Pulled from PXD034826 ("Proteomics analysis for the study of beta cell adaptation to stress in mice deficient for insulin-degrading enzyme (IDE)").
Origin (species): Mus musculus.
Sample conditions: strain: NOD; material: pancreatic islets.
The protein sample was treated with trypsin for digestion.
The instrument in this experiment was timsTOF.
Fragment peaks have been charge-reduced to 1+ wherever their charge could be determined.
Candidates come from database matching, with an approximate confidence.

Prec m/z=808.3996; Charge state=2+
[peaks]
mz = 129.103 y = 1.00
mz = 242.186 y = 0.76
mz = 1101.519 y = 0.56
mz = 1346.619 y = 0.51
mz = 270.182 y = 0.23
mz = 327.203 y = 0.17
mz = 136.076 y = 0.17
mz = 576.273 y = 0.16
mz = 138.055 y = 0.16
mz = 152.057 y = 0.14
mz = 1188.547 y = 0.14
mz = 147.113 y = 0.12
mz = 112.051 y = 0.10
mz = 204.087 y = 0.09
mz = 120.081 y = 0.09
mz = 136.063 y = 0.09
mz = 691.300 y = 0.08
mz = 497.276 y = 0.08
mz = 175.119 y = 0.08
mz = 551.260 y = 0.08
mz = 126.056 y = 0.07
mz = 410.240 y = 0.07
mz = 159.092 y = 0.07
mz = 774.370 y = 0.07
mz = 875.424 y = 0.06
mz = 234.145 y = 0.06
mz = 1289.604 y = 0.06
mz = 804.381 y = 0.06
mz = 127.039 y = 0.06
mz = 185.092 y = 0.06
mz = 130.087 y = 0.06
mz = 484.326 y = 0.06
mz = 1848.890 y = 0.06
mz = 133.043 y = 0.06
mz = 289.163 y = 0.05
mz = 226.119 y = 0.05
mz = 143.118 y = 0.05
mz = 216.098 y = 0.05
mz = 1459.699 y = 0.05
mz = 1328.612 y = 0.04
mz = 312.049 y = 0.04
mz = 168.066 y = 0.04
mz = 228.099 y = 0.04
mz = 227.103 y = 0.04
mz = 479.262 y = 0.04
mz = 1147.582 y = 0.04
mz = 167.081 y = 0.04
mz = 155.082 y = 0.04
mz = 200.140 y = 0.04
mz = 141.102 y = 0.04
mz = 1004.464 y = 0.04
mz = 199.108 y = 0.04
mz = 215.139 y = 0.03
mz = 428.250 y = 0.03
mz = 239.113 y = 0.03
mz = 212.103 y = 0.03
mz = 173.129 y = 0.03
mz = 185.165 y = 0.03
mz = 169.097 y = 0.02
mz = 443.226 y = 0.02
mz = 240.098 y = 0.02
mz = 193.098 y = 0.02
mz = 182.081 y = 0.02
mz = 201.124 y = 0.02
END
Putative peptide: (cam)-VLGTSPEAIDSAENR (70%)
Precursor neutral mass: 1614.785 Da
Fragment annotation:
129.103 → a1
167.081 → internal-SP-18
175.119 → y1
185.092 → internal-SP
199.108 → internal-PE-28
227.103 → internal-PE
242.186 → a2
270.182 → b2
289.163 → y2
327.203 → b3
410.240 → b4-18
428.250 → b4
497.276 → b5-18
551.260 → y10(2+)
576.273 → y5
691.300 → y6
804.381 → y7
875.424 → y8
1004.464 → y9
1101.519 → y10
1188.547 → y11
1289.604 → y12
1328.612 → y13-18
1346.619 → y13
1459.699 → y14